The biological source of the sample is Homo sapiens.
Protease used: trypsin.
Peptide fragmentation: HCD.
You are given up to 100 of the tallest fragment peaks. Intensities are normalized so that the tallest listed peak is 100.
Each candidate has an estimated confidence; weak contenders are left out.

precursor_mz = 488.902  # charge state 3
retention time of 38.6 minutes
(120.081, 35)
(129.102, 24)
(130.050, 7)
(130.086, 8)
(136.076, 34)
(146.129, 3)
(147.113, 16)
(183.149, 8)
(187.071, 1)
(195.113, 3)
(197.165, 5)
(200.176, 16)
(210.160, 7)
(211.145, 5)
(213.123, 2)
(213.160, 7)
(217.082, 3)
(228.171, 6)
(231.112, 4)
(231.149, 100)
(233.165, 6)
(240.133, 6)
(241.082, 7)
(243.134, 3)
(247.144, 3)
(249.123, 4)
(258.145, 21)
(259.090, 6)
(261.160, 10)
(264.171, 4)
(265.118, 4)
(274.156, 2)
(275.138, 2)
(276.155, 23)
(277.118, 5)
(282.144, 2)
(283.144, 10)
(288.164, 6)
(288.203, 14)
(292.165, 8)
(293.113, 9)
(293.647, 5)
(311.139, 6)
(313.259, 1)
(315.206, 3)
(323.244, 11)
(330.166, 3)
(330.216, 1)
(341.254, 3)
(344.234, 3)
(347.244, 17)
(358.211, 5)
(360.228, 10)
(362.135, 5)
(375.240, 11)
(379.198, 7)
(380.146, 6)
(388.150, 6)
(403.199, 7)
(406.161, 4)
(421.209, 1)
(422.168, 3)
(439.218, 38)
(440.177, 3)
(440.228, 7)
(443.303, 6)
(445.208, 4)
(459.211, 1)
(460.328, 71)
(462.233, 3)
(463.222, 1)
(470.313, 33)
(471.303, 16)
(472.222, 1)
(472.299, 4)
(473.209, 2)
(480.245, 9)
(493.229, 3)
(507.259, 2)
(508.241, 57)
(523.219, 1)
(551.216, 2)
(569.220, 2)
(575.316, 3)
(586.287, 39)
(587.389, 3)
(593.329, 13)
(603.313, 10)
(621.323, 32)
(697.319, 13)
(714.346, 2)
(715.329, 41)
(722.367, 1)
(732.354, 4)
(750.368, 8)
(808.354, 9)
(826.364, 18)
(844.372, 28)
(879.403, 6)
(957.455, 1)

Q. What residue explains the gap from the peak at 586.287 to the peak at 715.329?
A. They sit 129.042 apart, and that matches glutamate (E) (residue mass 129.043).

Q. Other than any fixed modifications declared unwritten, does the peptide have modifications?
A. Yes. On the peptide: deamidation on Q10.

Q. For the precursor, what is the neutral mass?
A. 1463.684 Da; that is (m/z − 1.00728) times 3.

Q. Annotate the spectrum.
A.
* 508.241 = b4
* 715.329 = y5
* 586.287 = y4
* 439.218 = y3
* 120.081 = immonium F
* 136.076 = immonium Y
* 621.323 = b5
* 844.372 = y6
* 129.102 = y1-H2O
* 276.155 = y2
* 258.145 = y2-H2O
* 826.364 = y6-H2O
* 147.113 = y1
* 697.319 = y5-H2O
* 593.329 = a5
* 603.313 = b5-H2O
* 283.144 = internal FY-CO
* 293.113 = internal YQ[+0.9840]
* 480.245 = a4
* 292.165 = b2
* 750.368 = b6
* 130.086 = y1-NH3
* 241.082 = internal EE-H2O
* 379.198 = b3
* 380.146 = internal YSE
* 388.150 = internal EEF-H2O
* 259.090 = internal EE
* 879.403 = b7
* 311.139 = internal FY
* 362.135 = internal YSE-H2O
* 277.118 = internal EF
* 293.647 = y4 2+
* 264.171 = a2
* 265.118 = internal YQ[+0.9840]-CO
* 732.354 = b6-H2O
* 249.123 = internal EF-CO
* 406.161 = internal EEF
* 217.082 = internal SE
* 330.166 = internal SEI
* 243.134 = internal EI
* 493.229 = internal YSEI
* 274.156 = b2-H2O
* 569.220 = internal EEFY
* 275.138 = b2-NH3
* 421.209 = y3-H2O
* 459.211 = internal SEIE
* 957.455 = y7
* 722.367 = a6

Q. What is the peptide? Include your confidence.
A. KYSEIEEFYQ[+0.9840]K (confidence 99%)

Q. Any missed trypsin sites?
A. The sequence shows 1: after K1.

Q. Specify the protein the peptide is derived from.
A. HCLS1-binding protein 3 (HS1BP3, Q53T59), residues 70 to 80.